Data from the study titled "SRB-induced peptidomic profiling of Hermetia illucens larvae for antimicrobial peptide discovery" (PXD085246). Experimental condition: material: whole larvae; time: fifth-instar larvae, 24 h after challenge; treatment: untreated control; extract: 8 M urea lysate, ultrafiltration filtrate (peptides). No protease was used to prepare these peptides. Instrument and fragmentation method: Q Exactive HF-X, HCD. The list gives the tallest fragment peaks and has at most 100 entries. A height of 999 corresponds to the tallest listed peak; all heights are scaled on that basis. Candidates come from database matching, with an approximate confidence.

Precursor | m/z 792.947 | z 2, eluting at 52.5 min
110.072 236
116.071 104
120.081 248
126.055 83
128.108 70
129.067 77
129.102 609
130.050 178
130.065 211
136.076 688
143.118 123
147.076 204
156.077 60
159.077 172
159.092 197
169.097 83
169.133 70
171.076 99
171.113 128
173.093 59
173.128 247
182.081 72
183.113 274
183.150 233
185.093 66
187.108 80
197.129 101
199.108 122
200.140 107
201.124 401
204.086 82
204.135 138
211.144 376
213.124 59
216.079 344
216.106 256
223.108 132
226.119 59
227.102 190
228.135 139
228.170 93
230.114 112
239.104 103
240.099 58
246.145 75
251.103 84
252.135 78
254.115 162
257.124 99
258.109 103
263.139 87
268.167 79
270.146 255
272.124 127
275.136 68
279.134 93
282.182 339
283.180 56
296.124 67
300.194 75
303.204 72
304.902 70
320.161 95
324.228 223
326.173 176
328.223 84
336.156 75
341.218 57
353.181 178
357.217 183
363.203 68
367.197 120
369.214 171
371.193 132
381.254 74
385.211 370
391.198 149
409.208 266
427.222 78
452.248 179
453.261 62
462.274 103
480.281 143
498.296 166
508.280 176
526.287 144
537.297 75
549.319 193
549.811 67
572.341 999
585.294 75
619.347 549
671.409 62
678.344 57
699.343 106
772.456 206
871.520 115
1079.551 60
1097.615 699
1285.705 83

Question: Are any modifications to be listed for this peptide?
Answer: None.

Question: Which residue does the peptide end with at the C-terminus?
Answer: K = lysine.

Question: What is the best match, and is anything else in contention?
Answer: VTVSTPEVTVPTAVGK (very strong, 99%)

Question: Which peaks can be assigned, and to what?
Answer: y2 at 204.135; y3 at 303.204; y6 at 572.341; y7 at 671.409; y8 at 772.456; y9 at 871.520; y11 at 1097.615; y11^2+ at 549.319; y13 at 1285.705; b2 at 201.124; b3 at 300.194; y1-H2O at 129.102; y2-NH3 at 187.108; y4-NH3 at 357.217; b2-H2O at 183.113; b3-H2O at 282.182; b4-H2O at 369.214; a2 at 173.128; internal-AVG at 228.135; internal-PTA-H2O at 252.135; internal-PTA at 270.146; internal-PEV at 326.173; internal-VSTP at 385.211; internal-TPEV at 427.222; internal-PEVTV at 526.287

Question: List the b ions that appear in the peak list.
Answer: b2 and b3.